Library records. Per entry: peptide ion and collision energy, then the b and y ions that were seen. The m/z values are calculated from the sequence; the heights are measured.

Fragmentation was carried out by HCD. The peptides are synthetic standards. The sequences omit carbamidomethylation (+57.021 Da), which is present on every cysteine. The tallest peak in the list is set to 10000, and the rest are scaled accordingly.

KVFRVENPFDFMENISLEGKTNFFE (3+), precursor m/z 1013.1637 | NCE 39
* 148.0604 = 2460 y1
* 295.1288 = 4148 y2
* 437.2507 = 1344 b7++
* 485.7771 = 3000 b8++
* 531.3401 = 1929 b4
* 616.8248 = 10000 b10++
* 690.3589 = 2980 b11++
* 755.8792 = 843 b12++
* 759.4512 = 3732 b6
* 785.3828 = 997 y6
* 842.4043 = 2211 y7
* 873.4941 = 9105 b7
* 877.4219 = 1204 b14++
* 970.5469 = 603 b8
* 971.4469 = 860 y8
* 1117.6152 = 1470 b9
* 1171.5630 = 914 y10
* 1232.6422 = 7219 b10
* 1379.7107 = 678 b11

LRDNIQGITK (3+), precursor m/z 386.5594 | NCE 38
* 147.1128 = 3425 y1
* 248.1605 = 4185 y2
* 250.1348 = 244 b4++
* 270.1924 = 522 b2
* 385.2194 = 2600 b3
* 418.2660 = 1698 y4
* 499.2623 = 10000 b4
* 546.3246 = 315 y5
* 612.3464 = 679 b5

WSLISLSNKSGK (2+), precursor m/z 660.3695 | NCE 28
* 147.1128 = 310 y1
* 204.1343 = 553 y2
* 274.1186 = 2438 b2
* 291.1663 = 881 y3
* 387.2027 = 2749 b3
* 410.7298 = 360 y8++
* 419.2613 = 318 y4
* 467.2718 = 680 y9++
* 500.2867 = 964 b4
* 515.2900 = 160 b9++
* 523.8138 = 3069 y10++
* 533.3042 = 704 y5
* 558.8060 = 82 b10++
* 567.3299 = 2388 y11++
* 587.3168 = 327 b11++
* 587.3188 = 327 b5
* 620.3362 = 2717 y6
* 700.4028 = 120 b6
* 733.4203 = 1926 y7
* 787.4349 = 96 b7
* 820.4523 = 10000 y8
* 933.5364 = 4370 y9
* 1029.5728 = 284 b9
* 1046.6205 = 2286 y10
* 1116.6047 = 243 b10
* 1133.6525 = 1653 y11
* 1173.6262 = 195 b11

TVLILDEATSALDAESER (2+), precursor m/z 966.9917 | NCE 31
* 175.1190 = 1643 y1
* 201.1234 = 5957 b2
* 314.2074 = 10000 b3
* 391.1936 = 1704 y3
* 427.2915 = 3271 b4
* 591.2733 = 2217 y5
* 706.3002 = 2404 y6
* 819.3843 = 2776 y7
* 890.4214 = 2747 y8
* 977.4534 = 4875 y9
* 1078.5011 = 5425 y10
* 1149.5382 = 5156 y11
* 1278.5808 = 3235 y12
* 1393.6078 = 7607 y13
* 1506.6918 = 7178 y14
* 1619.7759 = 1881 y15

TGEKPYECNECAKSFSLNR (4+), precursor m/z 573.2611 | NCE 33
* 159.0764 = 3982 b2
* 175.1190 = 2690 y1
* 288.1190 = 927 b3
* 289.1619 = 1555 y2
* 402.2459 = 1558 y3
* 403.1900 = 845 b7++
* 426.2403 = 1180 y7++
* 461.7589 = 936 y8++
* 489.2780 = 4033 y4
* 541.7742 = 3918 y9++
* 606.2955 = 2354 y10++
* 625.6102 = 1849 y15+++
* 636.3464 = 3459 y5
* 663.3170 = 6045 y11++
* 676.3301 = 2527 b6
* 723.3784 = 10000 y6
* 730.3298 = 6279 y18+++
* 743.3323 = 5405 y12++
* 805.3727 = 2223 b7
* 807.8536 = 1647 y13++
* 851.4734 = 1971 y7
* 889.3853 = 2139 y14++
* 922.5105 = 1584 y8
* 937.9116 = 8389 y15++
* 1082.5411 = 826 y9

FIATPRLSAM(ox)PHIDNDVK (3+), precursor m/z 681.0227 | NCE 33
* 147.1128 = 9214 y1
* 246.1812 = 10000 y2
* 261.1598 = 6733 b2
* 332.1969 = 1000 b3
* 469.2405 = 2737 y8++
* 475.2511 = 2778 y4
* 590.2780 = 2654 y5
* 669.8530 = 1260 b12++
* 703.3621 = 2717 y6
* 840.4210 = 893 y7
* 890.9542 = 5732 y16++
* 898.4434 = 8218 b16++
* 937.4738 = 2996 y8
* 947.4962 = 836 y17++
* 957.5516 = 2866 b9
* 1104.5870 = 3440 b10